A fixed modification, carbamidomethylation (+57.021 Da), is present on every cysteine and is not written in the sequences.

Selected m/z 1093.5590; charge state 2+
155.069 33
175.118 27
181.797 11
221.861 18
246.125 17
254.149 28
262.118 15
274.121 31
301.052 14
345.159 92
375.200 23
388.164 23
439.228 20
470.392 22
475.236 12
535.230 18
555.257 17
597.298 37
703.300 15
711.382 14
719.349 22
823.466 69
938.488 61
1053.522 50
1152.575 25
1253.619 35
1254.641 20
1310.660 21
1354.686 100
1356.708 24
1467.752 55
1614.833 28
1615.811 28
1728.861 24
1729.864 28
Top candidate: ALCLNFITTVDDILGTTYR (confident, 99%)
Mods: only the fixed ones
Chemical formula: C97H156N24O31S
Monoisotopic mass: 2185.1089 Da
Precursor error: -2.5 ppm
Explained intensity: 76%
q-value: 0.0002
From protein: Putative Tn7-like transposition protein C (NITMOv2_0118, A0A0K2G6J0)
Residues whose order the peaks leave open: A1-C3, G15-T16, T17-Y18
What each peak is: y1 (175.12), y3 (439.23), y5 (597.30), y7 (823.47), y8 (938.49), y9 (1053.52), y10 (1152.58), y11 (1253.62), y12 (1354.69), y13 (1467.75), y14 (1614.83), y15 (1728.86), b3 (345.16), b6 (719.35), b5-NH3 (555.26), b16-H2O (1729.86), int. LC-CO (246.13), int. NF (262.12), int. LC (274.12), int. LNF (375.20), int. CLN (388.16), int. CLNF (535.23)

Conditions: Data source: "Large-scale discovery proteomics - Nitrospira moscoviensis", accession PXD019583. Sample organism: Nitrospira moscoviensis. Recorded for this sample: run type: fraction series; strain: M-1; genome: NZ_CP011801.1; material: cells; medium: NOB mineral salts medium with nitrite; setting: membrane bioreactor, steady state; extract: soluble protein fraction, high pH reversed-phase fractionated; fraction: high pH fraction 7. The proteins had been digested by trypsin. Instrument: Q Exactive.